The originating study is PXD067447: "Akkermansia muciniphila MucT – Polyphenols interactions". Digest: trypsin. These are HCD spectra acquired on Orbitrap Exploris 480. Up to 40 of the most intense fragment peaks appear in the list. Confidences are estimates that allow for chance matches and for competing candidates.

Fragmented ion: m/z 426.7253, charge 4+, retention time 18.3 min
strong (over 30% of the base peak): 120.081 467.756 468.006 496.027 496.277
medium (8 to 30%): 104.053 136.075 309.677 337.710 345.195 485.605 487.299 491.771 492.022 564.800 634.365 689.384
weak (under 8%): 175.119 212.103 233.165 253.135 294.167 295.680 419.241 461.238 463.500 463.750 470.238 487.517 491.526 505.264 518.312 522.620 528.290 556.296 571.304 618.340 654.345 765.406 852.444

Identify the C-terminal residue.
Lysine, K.

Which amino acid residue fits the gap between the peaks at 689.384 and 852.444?
Taking the difference yields 163.060, in agreement with tyrosine (Y), residue mass 163.063.

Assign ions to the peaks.
m/z 487.30: y(4)
m/z 634.37: y(5)
m/z 765.41: y(6)
m/z 294.17: b(2)
m/z 505.26: b(4)
m/z 253.14: b(4)²⁺
m/z 618.34: b(5)
m/z 309.68: b(5)²⁺
m/z 689.38: b(6)
m/z 345.20: b(6)²⁺
m/z 852.44: b(7)
m/z 470.24: b(8)²⁺
m/z 461.24: b(8)-H2O²⁺
m/z 104.05: imm(M)
m/z 120.08: imm(F)
m/z 136.08: imm(Y)

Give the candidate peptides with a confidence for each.
RHPNIAYSMFSRPK
P(correct): 0.99
Alternatives: -

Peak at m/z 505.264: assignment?
Peak m/z 505.264 -> b(4): the first 4 residues (RHPN), charge 1+.